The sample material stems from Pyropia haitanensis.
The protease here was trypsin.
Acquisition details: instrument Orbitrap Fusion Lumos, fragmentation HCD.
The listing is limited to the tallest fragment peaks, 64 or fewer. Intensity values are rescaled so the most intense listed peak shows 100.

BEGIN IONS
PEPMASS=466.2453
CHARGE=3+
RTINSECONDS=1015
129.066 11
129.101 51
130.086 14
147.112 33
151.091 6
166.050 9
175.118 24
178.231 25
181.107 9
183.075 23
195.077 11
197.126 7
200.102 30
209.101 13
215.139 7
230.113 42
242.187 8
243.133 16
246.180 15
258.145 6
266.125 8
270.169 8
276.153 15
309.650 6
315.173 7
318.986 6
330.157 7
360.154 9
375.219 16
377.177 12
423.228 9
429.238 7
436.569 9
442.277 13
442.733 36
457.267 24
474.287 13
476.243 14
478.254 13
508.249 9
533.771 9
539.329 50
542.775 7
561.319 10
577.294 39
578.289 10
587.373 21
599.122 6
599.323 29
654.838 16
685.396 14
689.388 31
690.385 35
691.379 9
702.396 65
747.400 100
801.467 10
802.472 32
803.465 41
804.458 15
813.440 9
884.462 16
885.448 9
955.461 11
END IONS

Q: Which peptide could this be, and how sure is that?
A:
1. AQLEAHGITVSDR [0.99]

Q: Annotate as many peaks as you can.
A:
- 747.400: y7
- 230.113: y4-NH3^2
- 577.294: y5
- 442.733: y8^2
- 690.385: y6
- 200.102: b2
- 599.323: y11^2
- 175.118: y1
- 183.075: b2-NH3
- 884.462: y8
- 654.838: y12-NH3^2
- 476.243: y4
- 478.254: y9^2
- 377.177: y3
- 360.154: y3-NH3
- 533.771: y10-H2O^2
- 266.125: internal-AHG
- 542.775: y10^2

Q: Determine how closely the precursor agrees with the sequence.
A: Compared with the calculated m/z (466.2442), the error amounts to +2.5 ppm.